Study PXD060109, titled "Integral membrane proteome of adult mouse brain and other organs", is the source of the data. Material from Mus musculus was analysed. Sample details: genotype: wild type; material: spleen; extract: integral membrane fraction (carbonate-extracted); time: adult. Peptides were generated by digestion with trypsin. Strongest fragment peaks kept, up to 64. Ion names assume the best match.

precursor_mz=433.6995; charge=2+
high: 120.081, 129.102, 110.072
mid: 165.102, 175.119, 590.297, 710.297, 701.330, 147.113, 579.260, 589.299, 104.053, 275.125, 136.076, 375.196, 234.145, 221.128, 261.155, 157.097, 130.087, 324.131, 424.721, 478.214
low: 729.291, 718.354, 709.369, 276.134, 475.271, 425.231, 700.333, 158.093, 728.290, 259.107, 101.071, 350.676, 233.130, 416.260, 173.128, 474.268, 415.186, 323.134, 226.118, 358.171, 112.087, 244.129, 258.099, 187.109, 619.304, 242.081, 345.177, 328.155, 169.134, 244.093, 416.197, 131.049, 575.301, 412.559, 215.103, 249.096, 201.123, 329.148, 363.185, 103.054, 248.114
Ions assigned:
Imm-M	104.053
a2	129.102
y1-NH3	130.087
y1	147.113
b2	157.097
y2	234.145
y3-H2O	345.177
y3	363.185
y4	478.214
y5	579.260
y6	710.297
Ranked matches: {"GVMTDESK": "confident"}
Mods: none | Formula: C34H59N9O15S | Source protein: Dedicator of cytokinesis protein 2 (Dock2, Q8C3J5) | Species: Mus musculus | Neutral mass: 865.384 Da | Stretches of unproven order: G1-V2